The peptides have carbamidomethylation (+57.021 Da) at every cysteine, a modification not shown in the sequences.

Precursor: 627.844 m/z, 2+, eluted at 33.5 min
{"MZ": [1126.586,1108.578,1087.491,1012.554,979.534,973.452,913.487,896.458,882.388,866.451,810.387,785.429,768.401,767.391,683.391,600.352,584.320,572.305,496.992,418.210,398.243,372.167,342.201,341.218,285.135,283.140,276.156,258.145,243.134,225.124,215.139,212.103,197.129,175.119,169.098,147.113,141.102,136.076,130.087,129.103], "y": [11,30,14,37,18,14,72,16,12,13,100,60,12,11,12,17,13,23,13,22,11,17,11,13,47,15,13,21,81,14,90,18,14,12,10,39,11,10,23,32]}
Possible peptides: {"ELVQGRPAGAEK": "99%"}
Mods: none
Cleavages seen: 6 of 11
Source protein: Zinc finger protein 629 (ZNF629, Q9UEG4)
Protein positions: 137-148
Protein's organism: Homo sapiens
Measured neutral mass: 1253.673 Da
Order taken from the database: E1-L2, G5-R6, P7-A10
Assigned peaks: y1-18 (129.10); y1-17 (130.09); int. PA-28 (141.10); y1 (147.11); int. PA (169.10); a2 (215.14); b2-18 (225.12); b2 (243.13); y2-18 (258.15); y2 (276.16); int. LVQ (341.22); b3 (342.20); int. LVQG (398.24); y6 (572.31); b6 (683.39); y8-17 (768.40); y8 (785.43); y9-17 (896.46); y9 (913.49); b10 (979.53); y10 (1012.55); b11 (1108.58)

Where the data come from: This sample is of Homo sapiens origin. The sample: strain: HEK293T; material: cells; method: Q Exactive, data-dependent MS/MS. The enzyme used for digestion was trypsin. Fragmentation was carried out by HCD.